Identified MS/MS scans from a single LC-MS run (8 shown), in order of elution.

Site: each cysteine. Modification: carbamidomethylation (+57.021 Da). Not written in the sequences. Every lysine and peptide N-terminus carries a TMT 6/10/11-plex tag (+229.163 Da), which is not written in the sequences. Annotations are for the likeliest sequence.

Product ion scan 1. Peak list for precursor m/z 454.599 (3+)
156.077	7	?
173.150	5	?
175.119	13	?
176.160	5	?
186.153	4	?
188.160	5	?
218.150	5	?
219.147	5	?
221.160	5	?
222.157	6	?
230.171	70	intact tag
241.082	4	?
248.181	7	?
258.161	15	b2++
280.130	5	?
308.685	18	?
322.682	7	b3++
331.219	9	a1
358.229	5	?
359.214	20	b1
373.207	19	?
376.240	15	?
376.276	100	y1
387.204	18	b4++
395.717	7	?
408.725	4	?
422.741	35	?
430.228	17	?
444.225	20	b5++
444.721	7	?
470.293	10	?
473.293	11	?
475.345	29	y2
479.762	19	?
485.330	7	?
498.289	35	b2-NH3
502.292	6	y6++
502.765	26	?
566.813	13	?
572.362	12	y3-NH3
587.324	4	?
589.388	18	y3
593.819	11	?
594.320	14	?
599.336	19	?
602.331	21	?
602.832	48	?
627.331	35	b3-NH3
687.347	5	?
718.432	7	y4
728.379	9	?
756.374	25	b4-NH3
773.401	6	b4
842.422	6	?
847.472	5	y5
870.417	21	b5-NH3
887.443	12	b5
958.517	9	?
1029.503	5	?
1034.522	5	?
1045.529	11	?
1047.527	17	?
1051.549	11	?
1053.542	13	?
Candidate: EREENVK (confidence 99%)
Calculated mass: 1360.7716 Da | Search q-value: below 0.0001 | Order not fixed by the main ion series: none

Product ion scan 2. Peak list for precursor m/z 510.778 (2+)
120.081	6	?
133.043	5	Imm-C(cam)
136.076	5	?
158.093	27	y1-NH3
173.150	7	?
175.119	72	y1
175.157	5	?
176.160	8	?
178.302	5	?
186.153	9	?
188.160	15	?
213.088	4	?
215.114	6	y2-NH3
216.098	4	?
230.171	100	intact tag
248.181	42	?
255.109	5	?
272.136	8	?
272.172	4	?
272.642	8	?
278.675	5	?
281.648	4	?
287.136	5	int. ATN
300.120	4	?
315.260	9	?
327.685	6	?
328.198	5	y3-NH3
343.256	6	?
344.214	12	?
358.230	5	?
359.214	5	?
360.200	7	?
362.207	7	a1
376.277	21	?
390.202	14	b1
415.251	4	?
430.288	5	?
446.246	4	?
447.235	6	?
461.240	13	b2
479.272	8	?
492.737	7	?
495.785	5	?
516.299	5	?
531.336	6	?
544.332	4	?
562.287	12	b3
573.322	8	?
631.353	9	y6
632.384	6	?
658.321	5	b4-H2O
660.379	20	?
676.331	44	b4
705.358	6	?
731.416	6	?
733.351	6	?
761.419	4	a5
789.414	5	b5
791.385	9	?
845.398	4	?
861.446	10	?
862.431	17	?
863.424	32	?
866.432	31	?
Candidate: CATNIGR (confidence 99%)
Calculated mass: 1019.5385 Da | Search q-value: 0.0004 | Order not fixed by the main ion series: none
Apparently also in the isolation window: ISTEANR, 2+, precursor 510.29. Ions: 360.200 is y3; 430.288 is b2; 531.336 is b3; 660.379 is b4; 731.416 is b5

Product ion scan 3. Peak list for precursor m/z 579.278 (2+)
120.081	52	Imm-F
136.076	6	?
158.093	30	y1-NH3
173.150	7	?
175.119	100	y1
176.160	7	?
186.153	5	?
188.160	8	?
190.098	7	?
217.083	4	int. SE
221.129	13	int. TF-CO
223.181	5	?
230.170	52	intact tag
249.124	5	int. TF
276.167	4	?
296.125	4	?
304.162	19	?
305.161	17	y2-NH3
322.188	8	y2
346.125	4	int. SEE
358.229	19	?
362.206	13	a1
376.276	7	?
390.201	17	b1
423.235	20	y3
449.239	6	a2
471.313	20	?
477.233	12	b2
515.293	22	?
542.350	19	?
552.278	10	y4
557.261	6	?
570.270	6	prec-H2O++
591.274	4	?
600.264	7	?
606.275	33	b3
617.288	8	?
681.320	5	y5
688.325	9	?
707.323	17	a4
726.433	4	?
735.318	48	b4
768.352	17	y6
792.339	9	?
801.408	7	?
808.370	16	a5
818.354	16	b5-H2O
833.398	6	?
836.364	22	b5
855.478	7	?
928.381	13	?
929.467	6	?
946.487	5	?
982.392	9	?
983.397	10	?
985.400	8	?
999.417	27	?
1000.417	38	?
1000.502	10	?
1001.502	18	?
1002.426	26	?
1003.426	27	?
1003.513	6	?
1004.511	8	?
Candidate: CSEETFR (confidence 99%)
Calculated mass: 1156.5386 Da | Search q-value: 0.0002 | Order not fixed by the main ion series: none

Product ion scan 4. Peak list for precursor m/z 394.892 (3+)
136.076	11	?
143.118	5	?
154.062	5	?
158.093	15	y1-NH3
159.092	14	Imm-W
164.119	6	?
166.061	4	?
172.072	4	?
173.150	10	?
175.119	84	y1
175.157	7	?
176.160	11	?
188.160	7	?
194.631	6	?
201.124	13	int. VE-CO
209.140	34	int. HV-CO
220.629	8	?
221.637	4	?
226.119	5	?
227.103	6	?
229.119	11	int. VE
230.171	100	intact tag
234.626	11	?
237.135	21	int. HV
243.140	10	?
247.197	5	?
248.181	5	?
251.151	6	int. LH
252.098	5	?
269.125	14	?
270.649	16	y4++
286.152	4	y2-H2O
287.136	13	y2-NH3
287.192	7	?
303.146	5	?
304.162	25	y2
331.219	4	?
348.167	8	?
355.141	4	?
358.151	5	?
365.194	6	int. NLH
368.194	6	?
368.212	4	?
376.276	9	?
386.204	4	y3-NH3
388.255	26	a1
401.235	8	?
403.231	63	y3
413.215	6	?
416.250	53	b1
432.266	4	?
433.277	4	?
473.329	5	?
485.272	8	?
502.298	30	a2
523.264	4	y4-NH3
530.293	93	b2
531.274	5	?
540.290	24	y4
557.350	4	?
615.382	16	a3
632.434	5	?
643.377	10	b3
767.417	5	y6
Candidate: WNLHVER (confidence 99%)
Calculated mass: 1181.6508 Da | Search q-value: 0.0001 | Order not fixed by the main ion series: none

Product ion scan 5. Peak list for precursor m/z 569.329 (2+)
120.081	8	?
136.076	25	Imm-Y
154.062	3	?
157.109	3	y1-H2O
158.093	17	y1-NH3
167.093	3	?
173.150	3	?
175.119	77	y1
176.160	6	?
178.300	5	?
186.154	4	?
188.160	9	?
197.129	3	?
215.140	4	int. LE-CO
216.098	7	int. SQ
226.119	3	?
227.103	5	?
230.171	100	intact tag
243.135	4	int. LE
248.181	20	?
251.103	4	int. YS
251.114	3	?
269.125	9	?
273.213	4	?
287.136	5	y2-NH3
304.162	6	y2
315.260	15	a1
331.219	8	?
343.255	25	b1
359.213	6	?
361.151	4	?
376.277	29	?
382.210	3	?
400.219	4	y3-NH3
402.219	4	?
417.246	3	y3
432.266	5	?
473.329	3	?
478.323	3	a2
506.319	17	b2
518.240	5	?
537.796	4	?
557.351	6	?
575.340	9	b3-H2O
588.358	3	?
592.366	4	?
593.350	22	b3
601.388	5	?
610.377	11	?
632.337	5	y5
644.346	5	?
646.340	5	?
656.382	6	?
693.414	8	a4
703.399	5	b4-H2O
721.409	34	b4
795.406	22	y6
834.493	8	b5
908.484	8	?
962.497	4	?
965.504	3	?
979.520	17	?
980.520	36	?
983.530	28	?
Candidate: LYSQLER (confidence 99%)
Calculated mass: 1136.6393 Da | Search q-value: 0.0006 | Order not fixed by the main ion series: none

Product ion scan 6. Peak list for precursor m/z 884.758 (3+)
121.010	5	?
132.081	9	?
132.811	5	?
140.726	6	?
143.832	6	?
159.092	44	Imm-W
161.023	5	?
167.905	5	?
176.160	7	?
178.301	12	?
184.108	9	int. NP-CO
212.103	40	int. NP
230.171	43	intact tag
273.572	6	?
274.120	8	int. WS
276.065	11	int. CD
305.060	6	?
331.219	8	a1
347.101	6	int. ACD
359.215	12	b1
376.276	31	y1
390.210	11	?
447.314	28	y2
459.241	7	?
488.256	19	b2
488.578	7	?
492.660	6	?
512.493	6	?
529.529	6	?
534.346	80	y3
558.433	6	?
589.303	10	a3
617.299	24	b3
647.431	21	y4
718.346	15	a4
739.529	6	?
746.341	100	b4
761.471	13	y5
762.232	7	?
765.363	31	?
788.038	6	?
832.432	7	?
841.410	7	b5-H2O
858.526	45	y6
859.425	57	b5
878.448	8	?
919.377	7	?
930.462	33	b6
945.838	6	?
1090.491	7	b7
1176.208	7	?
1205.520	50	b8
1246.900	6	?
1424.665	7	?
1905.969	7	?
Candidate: EEEELACDWSDSNPNISAK (confidence 99%)
Calculated mass: 2651.2427 Da | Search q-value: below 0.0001 | Order not fixed by the main ion series: W9-N13

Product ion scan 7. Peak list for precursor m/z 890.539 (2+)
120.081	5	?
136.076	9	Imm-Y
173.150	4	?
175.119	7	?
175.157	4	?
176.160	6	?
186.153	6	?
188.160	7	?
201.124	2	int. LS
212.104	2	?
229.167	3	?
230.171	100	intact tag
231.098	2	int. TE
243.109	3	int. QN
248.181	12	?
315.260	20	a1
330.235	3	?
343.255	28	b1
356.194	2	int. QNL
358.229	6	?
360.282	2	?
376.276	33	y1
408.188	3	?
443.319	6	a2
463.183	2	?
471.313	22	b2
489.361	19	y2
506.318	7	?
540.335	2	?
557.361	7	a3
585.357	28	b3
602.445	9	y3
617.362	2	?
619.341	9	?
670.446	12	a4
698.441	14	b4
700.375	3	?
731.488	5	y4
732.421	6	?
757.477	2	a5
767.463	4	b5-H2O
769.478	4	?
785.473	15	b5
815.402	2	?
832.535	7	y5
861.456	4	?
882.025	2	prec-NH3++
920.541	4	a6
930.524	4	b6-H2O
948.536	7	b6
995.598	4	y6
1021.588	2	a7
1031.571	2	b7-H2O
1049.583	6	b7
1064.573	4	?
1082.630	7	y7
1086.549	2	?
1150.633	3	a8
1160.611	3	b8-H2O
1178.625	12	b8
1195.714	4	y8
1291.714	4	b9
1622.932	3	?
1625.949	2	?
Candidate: LQNLSYTEILK (confidence 99%)
Calculated mass: 1779.0548 Da | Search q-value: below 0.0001 | Order not fixed by the main ion series: none

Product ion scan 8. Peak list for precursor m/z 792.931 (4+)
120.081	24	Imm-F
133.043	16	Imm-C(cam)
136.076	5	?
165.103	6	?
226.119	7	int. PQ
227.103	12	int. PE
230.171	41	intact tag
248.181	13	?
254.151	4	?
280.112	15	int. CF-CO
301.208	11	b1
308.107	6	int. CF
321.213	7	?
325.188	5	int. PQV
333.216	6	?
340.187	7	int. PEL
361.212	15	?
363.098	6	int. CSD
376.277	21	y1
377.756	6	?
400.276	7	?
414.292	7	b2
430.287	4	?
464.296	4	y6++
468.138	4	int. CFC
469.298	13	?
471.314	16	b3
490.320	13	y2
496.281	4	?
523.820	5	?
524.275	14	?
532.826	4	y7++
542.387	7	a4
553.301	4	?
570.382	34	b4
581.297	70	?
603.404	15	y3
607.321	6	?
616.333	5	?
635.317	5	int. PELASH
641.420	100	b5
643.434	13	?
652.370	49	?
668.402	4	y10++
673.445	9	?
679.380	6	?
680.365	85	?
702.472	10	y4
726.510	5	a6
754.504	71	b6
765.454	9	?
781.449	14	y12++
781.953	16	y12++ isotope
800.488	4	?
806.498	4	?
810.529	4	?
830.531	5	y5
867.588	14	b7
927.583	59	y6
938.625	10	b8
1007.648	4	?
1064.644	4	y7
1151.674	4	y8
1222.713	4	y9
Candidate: ALGVALLACFCSDPELASHPQVLNK (confidence 99%)
Calculated mass: 3167.6877 Da | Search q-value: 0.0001 | Order not fixed by the main ion series: C9-D13, P14-E15

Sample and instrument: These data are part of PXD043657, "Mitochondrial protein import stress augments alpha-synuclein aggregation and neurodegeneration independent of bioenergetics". The sample material stems from Mus musculus. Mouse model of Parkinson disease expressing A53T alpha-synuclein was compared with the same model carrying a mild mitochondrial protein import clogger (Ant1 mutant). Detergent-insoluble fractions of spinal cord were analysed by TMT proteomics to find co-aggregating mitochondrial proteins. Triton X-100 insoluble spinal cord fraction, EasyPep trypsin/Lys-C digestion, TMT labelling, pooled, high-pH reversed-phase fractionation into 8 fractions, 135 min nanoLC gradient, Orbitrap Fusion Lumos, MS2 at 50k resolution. Sample conditions: material: spinal cord, Triton X-100 insoluble fraction; extract: 0.5% Triton X-100 insoluble fraction. enzyme=trypsin. Instrument for these spectra: Orbitrap Fusion Lumos.